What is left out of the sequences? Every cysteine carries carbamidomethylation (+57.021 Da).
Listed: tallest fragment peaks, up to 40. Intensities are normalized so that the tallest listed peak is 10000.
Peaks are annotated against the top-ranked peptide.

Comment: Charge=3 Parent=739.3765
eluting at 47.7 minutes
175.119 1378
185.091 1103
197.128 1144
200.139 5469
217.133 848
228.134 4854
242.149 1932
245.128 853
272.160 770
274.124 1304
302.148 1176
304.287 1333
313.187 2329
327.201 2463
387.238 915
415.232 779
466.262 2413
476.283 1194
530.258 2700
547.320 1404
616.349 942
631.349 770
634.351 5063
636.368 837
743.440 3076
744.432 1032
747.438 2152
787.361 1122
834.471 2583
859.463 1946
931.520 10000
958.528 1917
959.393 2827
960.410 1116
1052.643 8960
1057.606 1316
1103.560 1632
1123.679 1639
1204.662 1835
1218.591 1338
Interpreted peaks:
175.12	y1 +R
476.28	y4 +TTV
547.32	y5 +A
634.35	y6 +S
747.44	y7 +L
834.47	y8 +S
931.52	y9 +P
466.26	y9^2+
1103.56	y11 +GD
1218.59	y12 +D
228.13	b2 +NI
327.20	b3 +V
616.35	y6-H2O
200.14	a2
185.09	int. PS
197.13	int. VP
217.13	int. PF-CO
245.13	int. PF
272.16	int. LSA
302.15	int. PFG
415.23	int. PFGL
530.26	int. PFGLD
Proposed sequence: NIVPFGLDAADGDPSLSATTVR
P(correct): 99%
Could also be: -
Mods: none
Molecular formula: C96H154N26O34
From protein: Eukaryotic translation initiation factor 3 subunit G (TGGT1_294670, A0A125YLN2)
Protein positions: 76-97
Observed mass: 2215.108 Da
Probably mixed in: LCFVVDIINQTR (2+), giving b2 274.12, y5 631.35, y6 744.43, y7 859.46, y8 958.53, y9 1057.61, y10 1204.66

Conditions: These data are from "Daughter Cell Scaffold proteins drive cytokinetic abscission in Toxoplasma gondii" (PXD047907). The specimen is from Toxoplasma gondii GT1. The digestion used trypsin. Instrument for these spectra: Q Exactive.